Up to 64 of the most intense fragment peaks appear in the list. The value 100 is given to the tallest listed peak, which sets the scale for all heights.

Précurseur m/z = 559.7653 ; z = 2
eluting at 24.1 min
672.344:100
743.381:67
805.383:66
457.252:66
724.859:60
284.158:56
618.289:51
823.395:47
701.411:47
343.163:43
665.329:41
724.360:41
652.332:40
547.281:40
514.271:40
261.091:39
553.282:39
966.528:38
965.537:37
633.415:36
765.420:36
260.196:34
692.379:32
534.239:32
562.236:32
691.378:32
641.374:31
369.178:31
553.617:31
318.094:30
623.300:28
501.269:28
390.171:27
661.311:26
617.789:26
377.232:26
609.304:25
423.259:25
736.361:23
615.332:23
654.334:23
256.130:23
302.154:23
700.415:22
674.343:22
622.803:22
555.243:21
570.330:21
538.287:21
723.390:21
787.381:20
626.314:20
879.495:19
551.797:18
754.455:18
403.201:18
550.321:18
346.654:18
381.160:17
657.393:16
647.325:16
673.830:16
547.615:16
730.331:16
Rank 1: MEMGLVSSPAP 0.70
Precursor neutral mass: 1117.516 Da
Fragment assignments: [(284.158, "y3"), (261.091, "b2"), (534.239, "a5"), (562.236, "b5"), (661.311, "b6"), (730.331, "b7-H2O")]

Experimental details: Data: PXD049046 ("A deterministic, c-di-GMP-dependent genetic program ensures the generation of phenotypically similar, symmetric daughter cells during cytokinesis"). The sample is from Myxococcus xanthus. Sample conditions: material: cells; treatment: biotin 100 µM and cephalexin 35 µg/ml; time: 4 h; medium: 1% CTT liquid medium; extract: streptavidin enrichment of biotinylated proteins, on-bead tryptic digest. Cleavage enzyme: trypsin. Instrument: Orbitrap Exploris 480, HCD.